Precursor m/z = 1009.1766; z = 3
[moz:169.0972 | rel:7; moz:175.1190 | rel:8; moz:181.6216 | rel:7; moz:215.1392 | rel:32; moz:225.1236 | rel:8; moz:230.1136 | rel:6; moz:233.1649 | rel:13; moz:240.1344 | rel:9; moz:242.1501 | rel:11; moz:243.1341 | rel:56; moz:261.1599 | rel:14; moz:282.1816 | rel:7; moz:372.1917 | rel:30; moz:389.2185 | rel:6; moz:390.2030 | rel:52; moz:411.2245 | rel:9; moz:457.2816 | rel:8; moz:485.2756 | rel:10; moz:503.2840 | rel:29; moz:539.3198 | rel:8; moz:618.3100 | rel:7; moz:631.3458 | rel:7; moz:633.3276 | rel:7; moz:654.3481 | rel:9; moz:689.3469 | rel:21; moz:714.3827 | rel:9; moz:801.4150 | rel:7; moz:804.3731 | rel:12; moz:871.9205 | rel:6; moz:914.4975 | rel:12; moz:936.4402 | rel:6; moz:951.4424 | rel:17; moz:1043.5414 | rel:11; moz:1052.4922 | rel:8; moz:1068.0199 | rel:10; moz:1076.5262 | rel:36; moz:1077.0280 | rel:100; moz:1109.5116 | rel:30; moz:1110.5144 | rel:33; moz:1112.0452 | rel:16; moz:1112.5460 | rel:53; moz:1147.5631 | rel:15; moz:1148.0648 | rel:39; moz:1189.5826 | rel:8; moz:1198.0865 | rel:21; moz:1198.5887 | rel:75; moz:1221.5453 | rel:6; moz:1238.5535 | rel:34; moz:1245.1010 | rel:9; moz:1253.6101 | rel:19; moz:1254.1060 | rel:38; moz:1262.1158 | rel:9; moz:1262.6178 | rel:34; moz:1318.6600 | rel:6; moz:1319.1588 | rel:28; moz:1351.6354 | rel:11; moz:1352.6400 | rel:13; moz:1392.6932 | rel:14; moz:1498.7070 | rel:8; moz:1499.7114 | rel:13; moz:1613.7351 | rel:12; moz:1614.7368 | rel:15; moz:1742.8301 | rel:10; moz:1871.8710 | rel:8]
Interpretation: ELFLQTAAPAIEKDFIEGTFDADNLEK
Estimated confidence: 0.99
Alternatives: none
Modifications: none; Molecular formula: C137H209N31O46; Calculated mass: 3024.4968 Da; Matched intensity: 66%; Cleavages seen: 18 of 26; From protein: 39S ribosomal protein L41, mitochondrial (Mrpl41, G3I5Y6); Position in protein: 88-114; Species: Cricetulus griseus; Order not shown by the fragments: E1-L2, P9-K13, N24-K27
Ion assignments:
- AP internal, 169.0972
- a2+, 215.1392
- b2-H2O+, 225.1236
- QT internal, 230.1136
- LF-CO internal, 233.1649
- AAP internal, 240.1344
- LQ internal, 242.1501
- b2+, 243.1341
- LF internal, 261.1599
- PAI internal, 282.1816
- b3-H2O+, 372.1917
- FLQ internal, 389.2185
- b3+, 390.2030
- PAIE internal, 411.2245
- b4-H2O+, 485.2756
- b4+, 503.2840
- PAIEK internal, 539.3198
- y5+, 618.3100
- b5+, 631.3458
- PAIEKD internal, 654.3481
- y6+, 689.3469
- b6-H2O+, 714.3827
- y7+, 804.3731
- y8+, 951.4424
- y9+, 1052.4922
- y19-NH3++, 1068.0199
- y19++, 1076.5262
- y10+, 1109.5116
- y10+ 13C, 1110.5144
- y20++, 1112.0452
- y21++, 1147.5631
- y21++ 13C, 1148.0648
- y22-NH3++, 1189.5826
- y22++, 1198.0865
- y11+, 1238.5535
- b23-NH3++, 1253.6101
- b23-NH3++ 13C, 1254.1060
- b23++, 1262.1158
- y24++, 1318.6600
- y12+, 1351.6354
- y12+ 13C, 1352.6400
- y13+, 1498.7070
- y13+ 13C, 1499.7114
- y14+, 1613.7351
- y14+ 13C, 1614.7368

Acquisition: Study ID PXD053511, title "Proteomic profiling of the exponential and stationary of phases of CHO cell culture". The sample under study is from Cricetulus griseus. Proteins were subjected to digestion with trypsin. Mass spectrometer: Orbitrap Eclipse. Fragmentation method: HCD.